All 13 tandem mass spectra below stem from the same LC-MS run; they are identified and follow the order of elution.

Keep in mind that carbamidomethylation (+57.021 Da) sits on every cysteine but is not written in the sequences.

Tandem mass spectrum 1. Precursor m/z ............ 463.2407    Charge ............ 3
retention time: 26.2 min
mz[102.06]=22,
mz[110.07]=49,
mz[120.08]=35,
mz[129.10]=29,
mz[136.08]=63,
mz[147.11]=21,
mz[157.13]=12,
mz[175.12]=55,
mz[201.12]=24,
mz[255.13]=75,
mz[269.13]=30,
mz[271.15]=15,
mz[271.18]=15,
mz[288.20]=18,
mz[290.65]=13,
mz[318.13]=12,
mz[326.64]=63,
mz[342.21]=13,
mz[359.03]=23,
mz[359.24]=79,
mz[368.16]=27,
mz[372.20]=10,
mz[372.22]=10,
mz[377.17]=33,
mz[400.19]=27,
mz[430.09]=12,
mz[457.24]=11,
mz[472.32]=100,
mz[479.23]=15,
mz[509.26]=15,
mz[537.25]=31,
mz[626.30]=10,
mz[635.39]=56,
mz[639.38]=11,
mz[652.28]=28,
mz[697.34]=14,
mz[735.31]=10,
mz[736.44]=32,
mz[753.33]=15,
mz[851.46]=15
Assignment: NREHDTYLAIR
Estimated probability: 99%
Protein: L-type lectin-like domain-containing protein (lman2, A0A8P4GA98); Observed mass: 1386.700 Da
Ion assignments: E immonium 102.06, H immonium 110.07, Y immonium 136.08, y1 175.12, b4²⁺ 269.13, b2 271.15, y2-NH3 271.18, y2 288.20, b5-NH3²⁺ 318.13, b5²⁺ 326.64, y3-NH3 342.21, y3 359.24, b6-H2O²⁺ 368.16, a3 372.20, b6²⁺ 377.17, b3 400.19, parent-H2O³⁺ 457.24, y4 472.32, a4 509.26, b4 537.25, y5 635.39, b5 652.28, b6-H2O 735.31, y6 736.44, b6 753.33, y7 851.46

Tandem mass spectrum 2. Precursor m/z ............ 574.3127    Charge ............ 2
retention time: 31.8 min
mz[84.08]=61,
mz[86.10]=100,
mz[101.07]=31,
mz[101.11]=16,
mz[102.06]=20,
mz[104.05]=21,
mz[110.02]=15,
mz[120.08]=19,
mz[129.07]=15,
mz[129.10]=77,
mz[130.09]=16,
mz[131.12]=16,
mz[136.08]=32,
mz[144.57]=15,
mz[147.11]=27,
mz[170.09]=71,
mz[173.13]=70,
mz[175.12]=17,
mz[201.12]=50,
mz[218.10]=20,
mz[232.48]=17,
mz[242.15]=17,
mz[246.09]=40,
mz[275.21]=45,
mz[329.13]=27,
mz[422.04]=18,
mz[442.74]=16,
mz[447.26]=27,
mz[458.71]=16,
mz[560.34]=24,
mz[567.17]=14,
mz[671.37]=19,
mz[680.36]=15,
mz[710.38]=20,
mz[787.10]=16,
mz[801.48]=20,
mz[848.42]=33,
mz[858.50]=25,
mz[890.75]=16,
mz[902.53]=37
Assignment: NMTLQLGDKK
Estimated probability: 99%
Protein: Methylcrotonoyl-CoA carboxylase subunit alpha, mitochondrial (mccc1, A0A8C4HRE8); Observed mass: 1146.611 Da
Ion assignments: K-NH3 immonium 84.08, L/I immonium 86.10, Q immonium 101.07, K immonium 101.11, M immonium 104.05, y1-H2O 129.10, y1-NH3 130.09, y1 147.11, a2 218.10, b2 246.09, y2 275.21, b3-H2O 329.13, y4 447.26, y5 560.34, y6-NH3 671.37, y7 801.48, y8 902.53

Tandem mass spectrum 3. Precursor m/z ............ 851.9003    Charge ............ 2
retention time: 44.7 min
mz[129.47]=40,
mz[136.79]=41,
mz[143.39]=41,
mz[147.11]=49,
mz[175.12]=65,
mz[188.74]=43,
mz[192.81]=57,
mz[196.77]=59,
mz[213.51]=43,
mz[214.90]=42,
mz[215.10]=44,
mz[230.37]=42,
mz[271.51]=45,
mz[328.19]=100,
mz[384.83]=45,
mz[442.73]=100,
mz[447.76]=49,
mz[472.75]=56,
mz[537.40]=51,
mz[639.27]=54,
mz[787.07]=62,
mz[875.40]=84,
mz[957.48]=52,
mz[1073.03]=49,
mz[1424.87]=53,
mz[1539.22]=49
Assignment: VDLIEEEHVCSSASK
Estimated probability: 90%
Protein: Complement component c3-1 (C3, F8R8R0); Observed mass: 1701.786 Da
Ion assignments: y1 147.11, b2 215.10, b3 328.19, y6 639.27, y8 875.40

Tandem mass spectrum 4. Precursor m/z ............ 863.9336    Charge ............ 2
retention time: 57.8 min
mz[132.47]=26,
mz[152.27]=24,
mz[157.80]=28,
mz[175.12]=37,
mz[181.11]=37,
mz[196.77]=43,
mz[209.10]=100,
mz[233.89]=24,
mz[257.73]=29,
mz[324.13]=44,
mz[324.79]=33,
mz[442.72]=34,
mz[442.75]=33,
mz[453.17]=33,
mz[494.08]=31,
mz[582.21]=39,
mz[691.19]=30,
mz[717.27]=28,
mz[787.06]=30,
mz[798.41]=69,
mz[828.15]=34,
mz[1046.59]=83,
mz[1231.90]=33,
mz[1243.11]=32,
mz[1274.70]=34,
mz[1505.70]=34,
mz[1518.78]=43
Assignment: AHDEEVSGLNLSSQIK
Estimated probability: 90%
Protein: Periodic tryptophan protein 1 homolog (pwp1, A0A8P4K5F5); Observed mass: 1725.853 Da
Ion assignments: a2 181.11, b2 209.10, b3 324.13, b4 453.17, b5 582.21, y10 1046.59, y12 1274.70, y14 1518.78

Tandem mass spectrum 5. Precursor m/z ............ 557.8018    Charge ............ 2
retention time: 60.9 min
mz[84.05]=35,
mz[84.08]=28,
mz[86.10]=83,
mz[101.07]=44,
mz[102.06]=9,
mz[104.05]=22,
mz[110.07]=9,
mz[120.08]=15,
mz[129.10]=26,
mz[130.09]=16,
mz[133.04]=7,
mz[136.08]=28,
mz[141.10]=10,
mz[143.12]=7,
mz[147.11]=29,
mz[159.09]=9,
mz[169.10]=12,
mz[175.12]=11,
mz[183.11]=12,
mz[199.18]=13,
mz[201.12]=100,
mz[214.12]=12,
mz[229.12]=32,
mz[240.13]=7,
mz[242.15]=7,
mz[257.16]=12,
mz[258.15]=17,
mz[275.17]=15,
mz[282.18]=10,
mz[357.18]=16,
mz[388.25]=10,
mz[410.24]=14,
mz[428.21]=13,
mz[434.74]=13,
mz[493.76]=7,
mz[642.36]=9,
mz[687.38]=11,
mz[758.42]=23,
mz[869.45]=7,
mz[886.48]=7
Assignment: DLQAMPAIQK
Estimated probability: 99%
Protein: All-trans-retinol 13,14-reductase (retsat.2, A0A8C4HDT6); Observed mass: 1113.589 Da
Ion assignments: Q-NH3 immonium 84.05, K-NH3 immonium 84.08, L/I immonium 86.10, Q immonium 101.07, M immonium 104.05, y1-H2O 129.10, y1-NH3 130.09, internal-PA-CO 141.10, y1 147.11, internal-PA 169.10, a2 201.12, b2 229.12, internal-LQ 242.15, y2-H2O 257.16, y2-NH3 258.15, y2 275.17, internal-PAI 282.18, b3 357.18, y3 388.25, internal-PAIQ 410.24, b4 428.21, y6 687.38, y7 758.42, y8-NH3 869.45, y8 886.48

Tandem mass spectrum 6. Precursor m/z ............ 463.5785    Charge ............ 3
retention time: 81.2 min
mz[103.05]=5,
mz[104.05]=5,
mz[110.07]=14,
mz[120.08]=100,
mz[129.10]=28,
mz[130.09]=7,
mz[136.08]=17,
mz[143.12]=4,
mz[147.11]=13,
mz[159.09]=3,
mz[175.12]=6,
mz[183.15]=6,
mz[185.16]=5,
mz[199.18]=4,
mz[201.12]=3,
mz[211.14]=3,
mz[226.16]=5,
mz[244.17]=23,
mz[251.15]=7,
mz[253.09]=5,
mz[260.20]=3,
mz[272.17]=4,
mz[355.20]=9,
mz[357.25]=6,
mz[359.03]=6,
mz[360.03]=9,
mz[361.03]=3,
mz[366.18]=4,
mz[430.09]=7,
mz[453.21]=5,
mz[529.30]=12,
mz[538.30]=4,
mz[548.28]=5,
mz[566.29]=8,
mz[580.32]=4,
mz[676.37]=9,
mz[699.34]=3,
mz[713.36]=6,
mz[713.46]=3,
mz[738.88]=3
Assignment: LHDSLFFGVEPK
Estimated probability: 99%
Protein: Oncoprotein induced transcript 3 (oit3, A0A8C4E2V6); Observed mass: 1387.714 Da
Ion assignments: H immonium 110.07, F immonium 120.08, y1-H2O 129.10, y1-NH3 130.09, y1 147.11, internal-SL 201.12, y2-H2O 226.16, y2 244.17, b2 251.15, internal-HD 253.09, y3-H2O 355.20, b3 366.18, b4 453.21, y5 529.30, a5 538.30, b5-H2O 548.28, b5 566.29, y6 676.37, b6 713.36

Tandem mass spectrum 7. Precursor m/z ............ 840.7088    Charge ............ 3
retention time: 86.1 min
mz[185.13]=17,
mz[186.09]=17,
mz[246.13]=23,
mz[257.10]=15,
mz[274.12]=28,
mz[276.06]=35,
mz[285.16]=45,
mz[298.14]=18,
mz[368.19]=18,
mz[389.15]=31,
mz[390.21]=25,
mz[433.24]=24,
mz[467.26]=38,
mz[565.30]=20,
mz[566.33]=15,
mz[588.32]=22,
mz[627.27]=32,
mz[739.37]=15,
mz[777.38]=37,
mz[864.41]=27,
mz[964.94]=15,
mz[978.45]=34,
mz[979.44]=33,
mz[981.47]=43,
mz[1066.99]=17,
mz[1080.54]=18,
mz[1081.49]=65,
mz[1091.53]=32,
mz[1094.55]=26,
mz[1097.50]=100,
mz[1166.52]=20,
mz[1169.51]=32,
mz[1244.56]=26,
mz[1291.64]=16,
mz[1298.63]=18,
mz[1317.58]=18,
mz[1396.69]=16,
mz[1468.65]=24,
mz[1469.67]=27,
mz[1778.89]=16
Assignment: LCDFGSATTVSHYPDYSWSAQK
Estimated probability: 90%
Protein: Cyclin-G-associated kinase (gak, A0A8P4G3Q3); Observed mass: 2519.105 Da
Ion assignments: a2 246.13, b2 274.12, b3 389.15, y4 433.24, y9 1081.49, y10 1244.56, y12 1468.65

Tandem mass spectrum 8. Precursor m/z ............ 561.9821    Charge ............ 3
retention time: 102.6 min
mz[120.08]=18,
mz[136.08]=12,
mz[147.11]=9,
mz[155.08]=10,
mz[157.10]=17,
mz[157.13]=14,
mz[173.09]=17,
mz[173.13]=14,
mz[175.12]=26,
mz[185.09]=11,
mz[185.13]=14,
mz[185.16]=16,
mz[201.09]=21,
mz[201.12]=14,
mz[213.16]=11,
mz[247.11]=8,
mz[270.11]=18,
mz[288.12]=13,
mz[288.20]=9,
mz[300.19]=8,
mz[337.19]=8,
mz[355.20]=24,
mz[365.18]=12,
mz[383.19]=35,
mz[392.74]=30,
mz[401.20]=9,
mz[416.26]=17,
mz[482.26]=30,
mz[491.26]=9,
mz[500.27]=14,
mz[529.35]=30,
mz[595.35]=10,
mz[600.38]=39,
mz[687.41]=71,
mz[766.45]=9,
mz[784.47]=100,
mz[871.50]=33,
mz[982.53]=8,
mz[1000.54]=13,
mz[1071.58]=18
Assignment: EASLVIAESPSALQLR
Estimated probability: 99%
Observed mass: 1682.924 Da
Ion assignments: internal-SP-CO 157.10, internal-IA-CO 157.13, a2 173.09, internal-SL-CO 173.13, y1 175.12, internal-SP 185.09, internal-IA 185.13, internal-LV-CO 185.16, b2 201.09, internal-SL 201.12, internal-LV 213.16, b3-H2O 270.11, b3 288.12, y2 288.20, internal-SLV 300.19, b4-H2O 383.19, y7²⁺ 392.74, b4 401.20, y3 416.26, b5-H2O 482.26, b5 500.27, y4 529.35, b6-H2O 595.35, y5 600.38, y6 687.41, y7-H2O 766.45, y7 784.47, y8 871.50, y9-H2O 982.53, y9 1000.54, y10 1071.58

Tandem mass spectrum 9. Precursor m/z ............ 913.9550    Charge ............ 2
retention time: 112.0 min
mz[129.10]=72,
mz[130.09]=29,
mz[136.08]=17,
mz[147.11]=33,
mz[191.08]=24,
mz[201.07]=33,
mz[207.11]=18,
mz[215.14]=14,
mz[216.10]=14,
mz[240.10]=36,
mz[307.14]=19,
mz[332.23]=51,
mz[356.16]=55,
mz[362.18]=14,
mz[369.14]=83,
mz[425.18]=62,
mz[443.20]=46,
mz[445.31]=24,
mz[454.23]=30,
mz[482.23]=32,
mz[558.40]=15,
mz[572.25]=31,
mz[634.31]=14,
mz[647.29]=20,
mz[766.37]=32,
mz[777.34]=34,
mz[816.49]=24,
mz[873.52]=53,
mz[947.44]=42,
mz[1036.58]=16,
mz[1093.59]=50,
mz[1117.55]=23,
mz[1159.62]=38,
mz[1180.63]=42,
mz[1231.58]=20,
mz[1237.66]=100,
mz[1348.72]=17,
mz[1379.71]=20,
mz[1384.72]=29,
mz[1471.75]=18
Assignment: [-17.0265]-QIMSFGSGYGGNSLLGKK
Estimated probability: 99%
Protein: phosphoenolpyruvate carboxykinase (GTP) (pck2, A0A8C4DW15); Observed mass: 1825.895 Da
Ion assignments: y1-H2O 129.10, y1-NH3 130.09, Y immonium 136.08, y1 147.11, b2-H2O 207.11, y3 332.23, b3 356.16, b4-H2O 425.18, b4 443.20, y4 445.31, y5 558.40, b5-H2O 572.25, b6 647.29, y8 816.49, y9 873.52, y10 1036.58, y11 1093.59, y12 1180.63, y13 1237.66, y14 1384.72, y15 1471.75

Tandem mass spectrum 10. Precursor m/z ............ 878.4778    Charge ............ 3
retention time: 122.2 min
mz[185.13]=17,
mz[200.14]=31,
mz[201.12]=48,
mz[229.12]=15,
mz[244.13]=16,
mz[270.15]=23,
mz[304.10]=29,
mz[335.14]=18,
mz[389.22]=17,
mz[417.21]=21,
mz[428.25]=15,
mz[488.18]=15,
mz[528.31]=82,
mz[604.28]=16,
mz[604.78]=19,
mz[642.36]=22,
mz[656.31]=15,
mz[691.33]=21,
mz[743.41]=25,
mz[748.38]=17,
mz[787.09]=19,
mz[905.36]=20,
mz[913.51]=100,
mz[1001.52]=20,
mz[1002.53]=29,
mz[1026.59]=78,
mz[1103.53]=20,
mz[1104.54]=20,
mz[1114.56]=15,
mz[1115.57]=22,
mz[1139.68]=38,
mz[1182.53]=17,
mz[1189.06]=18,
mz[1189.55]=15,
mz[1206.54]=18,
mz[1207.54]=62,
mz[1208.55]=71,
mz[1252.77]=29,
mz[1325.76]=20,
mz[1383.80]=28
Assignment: IAKDEGWLAEHMLILGITNPQGVK
Estimated probability: 90%
Protein: phosphoenolpyruvate carboxykinase (GTP) (pck2, A0A8C4DW15); Observed mass: 2632.412 Da
Ion assignments: b2 185.13, internal-AK 200.14, internal-KD 244.13, b5-H2O²⁺ 270.15, b4 428.25, internal-DEGW 488.18, y5 528.31, y6 642.36, b12²⁺ 691.33, y7 743.41, y9 913.51, y10 1026.59, y11 1139.68, y12 1252.77, y13 1383.80

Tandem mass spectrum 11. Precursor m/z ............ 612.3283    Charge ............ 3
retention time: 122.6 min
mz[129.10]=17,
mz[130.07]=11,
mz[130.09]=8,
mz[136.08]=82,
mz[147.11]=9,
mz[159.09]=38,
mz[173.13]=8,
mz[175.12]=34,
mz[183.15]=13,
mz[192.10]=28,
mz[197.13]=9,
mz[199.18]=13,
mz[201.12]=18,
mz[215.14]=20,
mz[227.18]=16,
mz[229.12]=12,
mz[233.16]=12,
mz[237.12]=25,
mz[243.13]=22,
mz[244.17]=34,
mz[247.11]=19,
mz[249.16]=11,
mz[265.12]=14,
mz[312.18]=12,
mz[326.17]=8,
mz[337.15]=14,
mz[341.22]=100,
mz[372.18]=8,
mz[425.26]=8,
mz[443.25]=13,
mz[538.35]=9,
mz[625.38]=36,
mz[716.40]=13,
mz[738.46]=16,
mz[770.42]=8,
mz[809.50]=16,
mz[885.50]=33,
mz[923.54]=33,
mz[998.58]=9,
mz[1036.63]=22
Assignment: YTELEYINALSLLHR
Estimated probability: 99%
Protein: Exocyst complex component Sec8 (exoc4, A0A8C4I468); Observed mass: 1833.963 Da
Ion assignments: Y immonium 136.08, y1 175.12, a2 237.12, b2-H2O 247.11, b2 265.12, y2 312.18, internal-ELE 372.18, y3 425.26, y4 538.35, y5 625.38, y6 738.46, y7 809.50, y8 923.54, y9 1036.63

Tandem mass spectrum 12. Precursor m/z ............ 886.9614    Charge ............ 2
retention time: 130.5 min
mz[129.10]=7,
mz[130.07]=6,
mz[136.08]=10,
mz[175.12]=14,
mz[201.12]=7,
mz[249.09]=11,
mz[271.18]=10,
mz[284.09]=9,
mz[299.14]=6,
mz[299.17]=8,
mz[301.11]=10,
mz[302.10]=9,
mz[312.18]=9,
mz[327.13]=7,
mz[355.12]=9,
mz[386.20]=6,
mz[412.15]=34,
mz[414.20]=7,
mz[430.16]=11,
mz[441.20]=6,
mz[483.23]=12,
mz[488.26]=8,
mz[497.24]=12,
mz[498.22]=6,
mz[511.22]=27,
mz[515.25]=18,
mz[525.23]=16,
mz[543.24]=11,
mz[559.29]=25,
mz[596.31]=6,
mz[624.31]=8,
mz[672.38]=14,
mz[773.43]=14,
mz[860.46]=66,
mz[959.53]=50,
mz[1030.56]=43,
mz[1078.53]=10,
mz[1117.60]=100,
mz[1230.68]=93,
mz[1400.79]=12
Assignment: EDGAGILSAVSTIAQNAR
Estimated probability: 99%
Observed mass: 1771.908 Da
Ion assignments: y1 175.12, internal-LS 201.12, b3-H2O 284.09, internal-GAGI 299.17, internal-DGAG 301.11, b3 302.10, b4-H2O 355.12, b5-H2O 412.15, b5 430.16, y4 488.26, a6 515.25, b6-H2O 525.23, b6 543.24, y5 559.29, y6 672.38, y7 773.43, y8 860.46, y9 959.53, y10 1030.56, y11 1117.60, y12 1230.68, y14 1400.79

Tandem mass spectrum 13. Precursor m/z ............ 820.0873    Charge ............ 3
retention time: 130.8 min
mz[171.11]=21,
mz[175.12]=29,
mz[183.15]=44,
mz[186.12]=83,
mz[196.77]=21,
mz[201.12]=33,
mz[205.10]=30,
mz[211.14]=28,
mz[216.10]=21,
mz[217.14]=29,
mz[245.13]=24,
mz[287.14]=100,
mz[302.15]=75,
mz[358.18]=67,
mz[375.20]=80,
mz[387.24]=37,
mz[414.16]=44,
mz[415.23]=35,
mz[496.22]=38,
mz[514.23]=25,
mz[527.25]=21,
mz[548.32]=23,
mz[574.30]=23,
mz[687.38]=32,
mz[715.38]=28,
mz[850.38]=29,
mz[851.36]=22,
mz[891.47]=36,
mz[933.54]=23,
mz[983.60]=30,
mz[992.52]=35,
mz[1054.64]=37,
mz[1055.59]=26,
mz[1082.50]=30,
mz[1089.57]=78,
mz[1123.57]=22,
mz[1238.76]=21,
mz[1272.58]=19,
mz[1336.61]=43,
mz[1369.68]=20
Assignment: NVPGFLPSNDLSQPTGFLAQPMK
Estimated probability: 90%
Observed mass: 2457.240 Da
Ion assignments: a2 186.12, internal-PGF 302.15, y3-NH3 358.18, y3 375.20, internal-PSND 414.16, internal-PGFL 415.23, internal-PSNDL 527.25, y5 574.30, y6 687.38, y8 891.47, y9 992.52, y10 1089.57, b13 1369.68

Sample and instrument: Biological source: Dicentrarchus labrax. The peptides come from proteins digested with trypsin. Acquisition instrument: Q Exactive.